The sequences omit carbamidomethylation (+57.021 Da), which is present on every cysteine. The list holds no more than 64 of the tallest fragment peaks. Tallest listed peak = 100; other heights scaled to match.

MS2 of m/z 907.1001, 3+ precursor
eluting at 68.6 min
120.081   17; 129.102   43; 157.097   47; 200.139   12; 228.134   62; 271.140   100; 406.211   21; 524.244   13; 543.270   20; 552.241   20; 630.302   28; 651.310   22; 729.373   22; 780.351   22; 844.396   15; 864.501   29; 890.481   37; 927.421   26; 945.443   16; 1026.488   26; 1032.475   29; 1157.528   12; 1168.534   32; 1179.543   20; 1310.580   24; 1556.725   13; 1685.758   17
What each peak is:
406.211  y3 +CVK
543.270  y4 +H
630.302  y5 +S
729.373  y6 +V
844.396  y7 +D
945.443  y8 +T
1032.475  y9 +S
1179.543  y10 +F
1310.580  y11 +M
1556.725  y13 +FV
1685.758  y14 +E
1168.534  y20++
157.097  b1 +(+43.01)-L
271.140  b2 +N
1157.528  b20++
927.421  y8-H2O
129.102  a1
200.139  int NL-CO
228.134  int NL
552.241  int PESTH
651.310  int PESTHV
120.081  F immonium
Plausible peptides:
- (+43.01)-LNLPESTHVEFVMFSTDVSHCVK (near certain)
Monoisotopic mass: 2718.2782 Da
Matched intensity: 83%
Bonds covered: 14 of 22

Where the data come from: Sample source (organism): Homo sapiens. Cleavage enzyme: trypsin. For these spectra the fragmentation method was HCD.